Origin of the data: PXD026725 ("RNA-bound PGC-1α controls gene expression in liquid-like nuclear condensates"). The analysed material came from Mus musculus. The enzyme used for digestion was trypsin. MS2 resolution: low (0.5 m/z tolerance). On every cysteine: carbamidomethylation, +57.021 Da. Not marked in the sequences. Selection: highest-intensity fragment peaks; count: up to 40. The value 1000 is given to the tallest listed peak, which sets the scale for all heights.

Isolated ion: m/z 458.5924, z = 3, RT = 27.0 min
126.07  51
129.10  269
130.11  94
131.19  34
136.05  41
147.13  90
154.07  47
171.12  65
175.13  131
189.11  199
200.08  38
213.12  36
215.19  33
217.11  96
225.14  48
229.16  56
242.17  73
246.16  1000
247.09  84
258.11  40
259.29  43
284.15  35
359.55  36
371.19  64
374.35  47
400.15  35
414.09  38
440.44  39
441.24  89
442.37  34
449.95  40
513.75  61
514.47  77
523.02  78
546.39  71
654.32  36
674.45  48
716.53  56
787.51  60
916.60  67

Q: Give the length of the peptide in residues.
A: Number of residues: 12.

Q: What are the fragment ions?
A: y1 at 147.13, y3 at 374.35, y5 at 546.39, y6 at 674.45, y7 at 787.51, y8 at 916.60, y9++ at 523.02, b2 at 217.11, y1-H2O at 129.10, b4-NH3 at 441.24, a2 at 189.11, b4-NH3 iso1 at 442.37

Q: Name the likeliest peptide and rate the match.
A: {"SEIQELKGDVKK": "fairly high", "ESKIQQLAETVK": "very low"}
Another sequence also explains some of the peaks.

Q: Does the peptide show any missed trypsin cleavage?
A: The enzyme failed to cut after K7 and K11, giving a count of 2.

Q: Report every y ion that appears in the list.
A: y1, y3, y5, y6, y7, y8 and y9.

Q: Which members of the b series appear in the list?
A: b2.

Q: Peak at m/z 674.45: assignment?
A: That's y6 at m/z 674.45, in other words the last 6 residues (KGDVKK), charge 1+.